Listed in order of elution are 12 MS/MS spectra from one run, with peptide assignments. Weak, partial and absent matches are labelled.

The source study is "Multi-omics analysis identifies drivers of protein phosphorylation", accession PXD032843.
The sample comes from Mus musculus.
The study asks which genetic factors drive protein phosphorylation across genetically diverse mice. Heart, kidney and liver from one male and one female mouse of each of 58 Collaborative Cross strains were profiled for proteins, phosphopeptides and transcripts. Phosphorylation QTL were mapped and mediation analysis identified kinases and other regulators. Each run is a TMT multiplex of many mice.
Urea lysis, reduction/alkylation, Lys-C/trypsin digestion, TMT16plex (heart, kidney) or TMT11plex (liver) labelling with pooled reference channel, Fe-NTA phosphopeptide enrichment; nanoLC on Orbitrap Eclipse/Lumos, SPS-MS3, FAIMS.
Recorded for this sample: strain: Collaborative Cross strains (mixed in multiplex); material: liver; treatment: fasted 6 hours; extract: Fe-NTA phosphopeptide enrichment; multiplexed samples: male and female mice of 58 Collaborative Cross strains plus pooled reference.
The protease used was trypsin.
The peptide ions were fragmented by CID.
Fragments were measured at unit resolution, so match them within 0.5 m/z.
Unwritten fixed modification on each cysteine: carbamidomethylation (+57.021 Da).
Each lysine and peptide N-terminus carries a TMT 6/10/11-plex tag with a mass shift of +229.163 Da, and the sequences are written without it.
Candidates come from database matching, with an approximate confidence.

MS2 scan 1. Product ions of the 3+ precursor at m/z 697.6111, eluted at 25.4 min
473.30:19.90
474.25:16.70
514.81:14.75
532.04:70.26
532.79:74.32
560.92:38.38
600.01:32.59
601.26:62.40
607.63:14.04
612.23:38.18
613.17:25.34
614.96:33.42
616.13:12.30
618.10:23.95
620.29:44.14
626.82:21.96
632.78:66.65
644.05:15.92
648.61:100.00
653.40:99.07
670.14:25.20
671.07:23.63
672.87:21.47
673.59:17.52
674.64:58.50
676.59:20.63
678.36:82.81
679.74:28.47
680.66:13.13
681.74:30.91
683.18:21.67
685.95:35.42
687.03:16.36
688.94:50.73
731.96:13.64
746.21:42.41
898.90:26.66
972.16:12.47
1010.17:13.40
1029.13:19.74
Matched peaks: 532.04 -> y9 2+; 560.92 -> y10 2+; 612.23 -> b9 2+; 618.10 -> y11 2+
Candidate: SS[Phospho]DEENGPPSS[Phospho]PDLDR, probability 0.45 / SSDEENGPPS[Phospho]S[Phospho]PDLDR, probability 0.20 / S[Phospho]SDEENGPPSS[Phospho]PDLDR, probability 0.15 / SS[Phospho]DEENGPPS[Phospho]SPDLDR, probability 0.10 / something else, probability 0.10
Too few site-determining ions to place the modification firmly.

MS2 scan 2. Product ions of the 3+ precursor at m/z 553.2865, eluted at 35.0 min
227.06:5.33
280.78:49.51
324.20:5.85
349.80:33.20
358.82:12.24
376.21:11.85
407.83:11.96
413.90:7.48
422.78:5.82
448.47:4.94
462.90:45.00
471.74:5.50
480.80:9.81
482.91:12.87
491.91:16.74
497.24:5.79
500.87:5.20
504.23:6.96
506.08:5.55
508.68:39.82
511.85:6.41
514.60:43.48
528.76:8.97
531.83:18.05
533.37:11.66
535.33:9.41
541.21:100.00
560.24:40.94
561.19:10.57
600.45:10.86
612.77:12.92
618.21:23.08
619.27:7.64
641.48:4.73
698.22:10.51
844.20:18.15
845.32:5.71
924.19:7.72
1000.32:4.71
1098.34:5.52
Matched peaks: 280.78 -> y3 2+; 324.20 -> y4 2+; 376.21 -> y1; 407.83 -> y5 2+; 422.78 -> b6 2+; 462.90 -> y2; 471.74 -> y7-H3PO4 2+; 497.24 -> b7-H2O 2+; 500.87 -> b8-H3PO4 2+; 506.08 -> b7 2+; 511.85 -> y7-H2O 2+; 541.21 -> b8-H2O 2+ or b8-NH3 2+; 560.24 -> y3; 561.19 -> y3 iso1; 618.21 -> b4; 619.27 -> b4 iso1; 844.20 -> b6; 1000.32 -> b8-H3PO4; 1098.34 -> b8
Candidate: TSSLPES[Phospho]SPSK, probability 0.40 / TS[Phospho]SLPESSPSK, probability 0.20 / TSSLPESS[Phospho]PSK, probability 0.15 / TSS[Phospho]LPESSPSK, probability 0.15
Too few site-determining ions to place the modification firmly.

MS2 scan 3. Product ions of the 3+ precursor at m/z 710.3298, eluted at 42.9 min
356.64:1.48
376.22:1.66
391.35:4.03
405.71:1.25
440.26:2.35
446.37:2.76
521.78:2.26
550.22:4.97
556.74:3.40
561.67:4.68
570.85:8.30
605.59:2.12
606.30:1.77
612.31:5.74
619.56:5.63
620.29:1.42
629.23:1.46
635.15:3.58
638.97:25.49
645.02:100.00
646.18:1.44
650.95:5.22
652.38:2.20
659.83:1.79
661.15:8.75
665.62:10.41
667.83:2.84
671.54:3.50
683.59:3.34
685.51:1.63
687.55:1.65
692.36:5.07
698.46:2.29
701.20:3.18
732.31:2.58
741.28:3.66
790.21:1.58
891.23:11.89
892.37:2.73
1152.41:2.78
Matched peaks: 550.22 -> y3; 570.85 -> b9-H3PO4 2+; 661.15 -> y11-H3PO4 2+; 683.59 -> b11-H3PO4 2+; 741.28 -> b12-H3PO4 2+; 891.23 -> y6; 892.37 -> y6 iso1; 1152.41 -> y9
Candidate: AS[Phospho]SRVS[Phospho]GGFPEDSSK, probability 0.35 / ASS[Phospho]RVS[Phospho]GGFPEDSSK, probability 0.35 / AS[Phospho]S[Phospho]RVSGGFPEDSSK, probability 0.30
Too few site-determining ions to place the modification firmly.

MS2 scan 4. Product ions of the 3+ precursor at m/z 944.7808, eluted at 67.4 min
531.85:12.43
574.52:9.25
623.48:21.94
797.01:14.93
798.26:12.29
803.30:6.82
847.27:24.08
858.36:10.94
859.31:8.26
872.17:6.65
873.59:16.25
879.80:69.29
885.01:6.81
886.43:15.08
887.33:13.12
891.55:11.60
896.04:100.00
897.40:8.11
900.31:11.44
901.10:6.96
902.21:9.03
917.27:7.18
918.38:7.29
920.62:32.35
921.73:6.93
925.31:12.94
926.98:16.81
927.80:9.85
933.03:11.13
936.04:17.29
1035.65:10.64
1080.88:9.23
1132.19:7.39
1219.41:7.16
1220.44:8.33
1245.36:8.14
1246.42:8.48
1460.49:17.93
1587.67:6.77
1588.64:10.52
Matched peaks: 623.48 -> y10 2+; 803.30 -> b5; 891.55 -> b15 2+; 900.31 -> b6; 918.38 -> y17-H3PO4 2+; 1219.41 -> b9; 1245.36 -> y10; 1587.67 -> b13
Candidate: QETQSPTMSPLASPPSS[Phospho]PPHYQR, probability 0.75 / QETQSPTMSPLASPPS[Phospho]SPPHYQR, probability 0.10
Too few site-determining ions to place the modification firmly.

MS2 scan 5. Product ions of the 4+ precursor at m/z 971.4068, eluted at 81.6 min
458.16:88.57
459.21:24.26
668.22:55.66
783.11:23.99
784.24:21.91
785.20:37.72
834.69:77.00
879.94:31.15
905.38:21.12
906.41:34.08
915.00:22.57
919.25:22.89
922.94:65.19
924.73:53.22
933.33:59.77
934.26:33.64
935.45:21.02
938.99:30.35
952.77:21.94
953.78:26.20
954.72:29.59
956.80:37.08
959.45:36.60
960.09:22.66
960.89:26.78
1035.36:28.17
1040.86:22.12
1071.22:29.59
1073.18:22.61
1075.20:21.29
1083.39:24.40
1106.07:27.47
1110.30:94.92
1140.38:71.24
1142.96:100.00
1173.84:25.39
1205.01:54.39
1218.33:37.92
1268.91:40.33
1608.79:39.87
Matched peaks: 458.16 -> y4; 459.21 -> y4 iso1; 668.22 -> y6; 783.11 -> y7; 785.20 -> b11 2+ or b12-H3PO4 2+; 834.69 -> b12 2+; 915.00 -> y16-H2O 2+; 1083.39 -> b16 2+; 1140.38 -> b17 2+; 1173.84 -> y21-H3PO4 2+; 1268.91 -> b19 2+
Candidate: EAALEDRES[Phospho]EEVSDS[Phospho]ELEQTDSCTDPLPEGR, probability 0.15 / EAALEDRES[Phospho]EEVSDSELEQTDS[Phospho]CTDPLPEGR, probability 0.15 / EAALEDRES[Phospho]EEVSDSELEQTDSCT[Phospho]DPLPEGR, probability 0.10 / EAALEDRESEEVS[Phospho]DS[Phospho]ELEQTDSCTDPLPEGR, probability 0.05 / something else, probability 0.55
Too few site-determining ions to place the modification firmly.

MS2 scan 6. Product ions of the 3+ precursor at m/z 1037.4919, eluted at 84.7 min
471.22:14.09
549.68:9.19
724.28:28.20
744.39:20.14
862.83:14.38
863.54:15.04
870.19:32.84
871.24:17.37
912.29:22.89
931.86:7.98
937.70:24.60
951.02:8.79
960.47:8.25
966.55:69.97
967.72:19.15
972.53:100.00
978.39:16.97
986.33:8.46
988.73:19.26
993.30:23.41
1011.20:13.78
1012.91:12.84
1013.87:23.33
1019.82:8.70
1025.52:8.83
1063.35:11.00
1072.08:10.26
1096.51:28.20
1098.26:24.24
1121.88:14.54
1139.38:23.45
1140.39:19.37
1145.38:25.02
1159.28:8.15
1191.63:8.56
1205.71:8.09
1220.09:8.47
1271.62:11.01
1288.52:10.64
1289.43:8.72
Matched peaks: 471.22 -> b2; 724.28 -> b5-H3PO4; 744.39 -> y14 2+; 863.54 -> y16 2+; 870.19 -> y8; 871.24 -> y8 iso1; 912.29 -> y17 2+ or y25-H2O 3+; 986.33 -> b15 2+ or b16-H3PO4 2+; 1063.35 -> b17 2+; 1072.08 -> b18-H3PO4 2+; 1096.51 -> y20 2+; 1139.38 -> y11; 1140.39 -> y11 iso1; 1145.38 -> y21 2+; 1288.52 -> b9; 1289.43 -> b9 iso1
Candidate: QIPSS[Phospho]PLQQPAS[Phospho]PNHPGDSPLPTEAR, probability 0.70 / QIPS[Phospho]SPLQQPAS[Phospho]PNHPGDSPLPTEAR, probability 0.15
Too few site-determining ions to place the modification firmly.

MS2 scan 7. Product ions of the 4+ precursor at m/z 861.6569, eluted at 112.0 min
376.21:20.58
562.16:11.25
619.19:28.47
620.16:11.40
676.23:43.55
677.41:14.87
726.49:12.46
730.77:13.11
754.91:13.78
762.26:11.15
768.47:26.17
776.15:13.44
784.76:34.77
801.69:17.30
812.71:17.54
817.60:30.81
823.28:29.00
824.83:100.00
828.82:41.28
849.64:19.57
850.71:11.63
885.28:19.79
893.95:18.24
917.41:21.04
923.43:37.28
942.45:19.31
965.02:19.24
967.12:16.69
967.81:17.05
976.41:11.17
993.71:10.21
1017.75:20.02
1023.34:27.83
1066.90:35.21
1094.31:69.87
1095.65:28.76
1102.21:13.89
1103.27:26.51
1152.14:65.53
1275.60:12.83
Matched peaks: 376.21 -> y1; 562.16 -> y3; 619.19 -> y4; 620.16 -> y4 iso1; 676.23 -> y5; 677.41 -> y5 iso1; 754.91 -> b10 2+; 784.76 -> b12-H3PO4 2+; 976.41 -> b15 2+; 1023.34 -> y8; 1275.60 -> b21 2+
Candidate: SNS[Phospho]FSDEREFSAPSTPTGTLEFAGGDAK, probability 0.20 / SNSFS[Phospho]DEREFSAPSTPTGTLEFAGGDAK, probability 0.20 / S[Phospho]NSFSDEREFSAPSTPTGTLEFAGGDAK, probability 0.20 / SNSFSDEREFS[Phospho]APSTPTGTLEFAGGDAK, probability 0.10 / something else, probability 0.30
Too few site-determining ions to place the modification firmly.

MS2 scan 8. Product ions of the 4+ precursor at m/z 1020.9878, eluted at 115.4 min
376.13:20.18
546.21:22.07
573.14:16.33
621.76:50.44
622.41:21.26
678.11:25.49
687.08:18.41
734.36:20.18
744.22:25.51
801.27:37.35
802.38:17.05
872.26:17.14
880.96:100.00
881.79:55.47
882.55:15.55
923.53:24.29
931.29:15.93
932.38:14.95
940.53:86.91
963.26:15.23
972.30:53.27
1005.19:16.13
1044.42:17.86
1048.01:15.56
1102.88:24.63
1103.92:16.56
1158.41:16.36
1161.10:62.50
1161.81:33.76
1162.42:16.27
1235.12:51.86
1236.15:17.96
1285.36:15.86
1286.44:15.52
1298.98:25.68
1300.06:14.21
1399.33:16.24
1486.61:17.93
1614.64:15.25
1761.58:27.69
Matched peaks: 376.13 -> y1; 546.21 -> y3; 573.14 -> b3; 621.76 -> y10 2+; 744.22 -> y5; 801.27 -> y6; 802.38 -> y6 iso1; 880.96 -> b14 2+; 1044.42 -> b8; 1048.01 -> y18 2+; 1161.10 -> y20 2+; 1285.36 -> b10; 1286.44 -> b10 iso1; 1298.98 -> y22 2+
Candidate: EVDPSTGELQSLQM[Oxidation]PESEGPS[Phospho]SLDPSQEGPTGLK, probability 0.30 / EVDPSTGELQSLQM[Oxidation]PESEGPSS[Phospho]LDPSQEGPTGLK, probability 0.30 / EVDPSTGELQSLQM[Oxidation]PES[Phospho]EGPSSLDPSQEGPTGLK, probability 0.25 / something else, probability 0.15
Too few site-determining ions to place the modification firmly.

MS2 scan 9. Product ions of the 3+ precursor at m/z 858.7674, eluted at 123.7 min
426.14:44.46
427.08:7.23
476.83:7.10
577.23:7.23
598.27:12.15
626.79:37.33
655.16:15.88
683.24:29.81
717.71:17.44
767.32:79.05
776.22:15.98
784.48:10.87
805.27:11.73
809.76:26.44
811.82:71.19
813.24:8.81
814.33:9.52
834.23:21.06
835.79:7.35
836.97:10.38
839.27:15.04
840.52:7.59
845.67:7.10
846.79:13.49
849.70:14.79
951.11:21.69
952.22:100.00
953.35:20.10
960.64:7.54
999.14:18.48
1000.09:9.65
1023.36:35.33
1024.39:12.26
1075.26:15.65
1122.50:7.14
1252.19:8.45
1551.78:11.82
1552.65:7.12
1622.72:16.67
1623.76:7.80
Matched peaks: 426.14 -> y4; 427.08 -> y4 iso1; 476.83 -> y9 2+; 577.23 -> b8 2+; 626.79 -> b9 2+; 655.16 -> y6; 683.24 -> b10 2+; 717.71 -> b11-H2O 2+; 767.32 -> b12-H2O 2+; 776.22 -> b12 2+; 811.82 -> b13 2+; 839.27 -> b5; 952.22 -> y9; 953.35 -> y9 iso1; 960.64 -> b16 2+; 999.14 -> b6; 1000.09 -> b6 iso1; 1023.36 -> y10; 1024.39 -> y10 iso1; 1075.26 -> b18 2+; 1122.50 -> y11; 1252.19 -> b9; 1551.78 -> b12; 1552.65 -> b12 iso1; 1622.72 -> b13; 1623.76 -> b13 iso1
Candidate: LS[Phospho]EEACPGVLSVAPTVTQPPGR, probability 0.90

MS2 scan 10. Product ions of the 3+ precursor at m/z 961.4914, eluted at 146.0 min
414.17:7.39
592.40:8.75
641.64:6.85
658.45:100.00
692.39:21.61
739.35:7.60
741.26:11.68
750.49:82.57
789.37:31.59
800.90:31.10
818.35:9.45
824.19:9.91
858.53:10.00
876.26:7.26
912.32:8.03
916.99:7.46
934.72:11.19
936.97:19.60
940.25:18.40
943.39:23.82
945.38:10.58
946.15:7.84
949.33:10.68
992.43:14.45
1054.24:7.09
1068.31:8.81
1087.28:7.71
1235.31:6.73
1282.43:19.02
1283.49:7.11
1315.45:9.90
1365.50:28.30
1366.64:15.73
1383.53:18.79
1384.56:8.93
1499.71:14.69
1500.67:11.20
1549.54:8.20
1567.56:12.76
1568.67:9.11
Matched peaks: 414.17 -> y4; 641.64 -> b10 2+; 658.45 -> y13 2+; 750.49 -> y15 2+; 800.90 -> y16 2+; 912.32 -> b6; 936.97 -> b16-H2O 2+; 945.38 -> b17-H3PO4 2+; 992.43 -> y10; 1054.24 -> b8; 1235.31 -> b22 2+; 1282.43 -> b10; 1283.49 -> b10 iso1; 1315.45 -> y13; 1365.50 -> b11-H2O; 1366.64 -> b11-H2O iso1; 1383.53 -> b11; 1384.56 -> b11 iso1; 1499.71 -> y15; 1500.67 -> y15 iso1; 1549.54 -> b13-H2O; 1567.56 -> b13; 1568.67 -> b13 iso1
Candidate: LFGTS[Phospho]PAAEVTPSPPEPAPALEAPAR, probability 0.80 / LFGT[Phospho]SPAAEVTPSPPEPAPALEAPAR, probability 0.10
Too few site-determining ions to place the modification firmly.

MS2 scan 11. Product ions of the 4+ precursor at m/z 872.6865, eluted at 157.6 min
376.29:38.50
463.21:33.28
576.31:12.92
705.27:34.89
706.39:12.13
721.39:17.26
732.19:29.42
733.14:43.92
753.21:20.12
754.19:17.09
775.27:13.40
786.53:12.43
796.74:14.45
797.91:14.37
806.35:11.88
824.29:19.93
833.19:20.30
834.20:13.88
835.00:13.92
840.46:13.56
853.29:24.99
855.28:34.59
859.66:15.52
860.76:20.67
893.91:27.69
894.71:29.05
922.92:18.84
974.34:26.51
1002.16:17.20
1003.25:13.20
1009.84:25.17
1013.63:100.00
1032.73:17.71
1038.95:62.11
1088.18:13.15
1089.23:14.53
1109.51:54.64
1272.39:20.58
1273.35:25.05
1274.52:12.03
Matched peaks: 376.29 -> y1; 463.21 -> y2; 576.31 -> y3; 705.27 -> y4; 706.39 -> y4 iso1; 732.19 -> y11 2+; 753.21 -> b5; 824.29 -> a6; 893.91 -> y14 2+; 974.34 -> y15 2+; 1272.39 -> b10
Candidate: SST[Phospho]PAVFASDPATCPIIPGCETTIEISK, probability 0.50 / SS[Phospho]TPAVFASDPATCPIIPGCETTIEISK, probability 0.25 / S[Phospho]STPAVFASDPATCPIIPGCETTIEISK, probability 0.10 / something else, probability 0.15
Too few site-determining ions to place the modification firmly.

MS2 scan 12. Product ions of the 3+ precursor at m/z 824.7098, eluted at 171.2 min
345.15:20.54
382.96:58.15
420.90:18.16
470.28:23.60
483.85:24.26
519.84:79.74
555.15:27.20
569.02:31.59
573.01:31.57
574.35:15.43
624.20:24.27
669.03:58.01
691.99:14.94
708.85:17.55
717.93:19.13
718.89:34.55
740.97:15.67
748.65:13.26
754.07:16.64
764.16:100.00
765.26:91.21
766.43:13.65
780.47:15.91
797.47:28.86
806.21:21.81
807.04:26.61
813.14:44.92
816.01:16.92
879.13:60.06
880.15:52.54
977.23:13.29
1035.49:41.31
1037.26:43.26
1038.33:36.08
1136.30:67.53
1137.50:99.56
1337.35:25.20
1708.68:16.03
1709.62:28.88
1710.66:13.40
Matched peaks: 345.15 -> b1; 382.96 -> y6 2+; 470.28 -> b7-H3PO4 2+; 519.84 -> y4 or b8-H3PO4 2+; 555.15 -> b3; 624.20 -> b4-H3PO4; 669.03 -> y12 2+; 691.99 -> b12-H3PO4 2+; 717.93 -> y13 2+; 740.97 -> b12 2+; 748.65 -> b13-H3PO4 2+; 754.07 -> y14 2+; 764.16 -> y6; 797.47 -> b13 2+; 806.21 -> b14-H3PO4 2+; 879.13 -> y7; 977.23 -> b16 2+; 1037.26 -> b7; 1038.33 -> b7 iso1; 1136.30 -> b8; 1708.68 -> b14
Candidate: DPLS[Phospho]PFAVGGDDLDPFGCQR, probability 0.90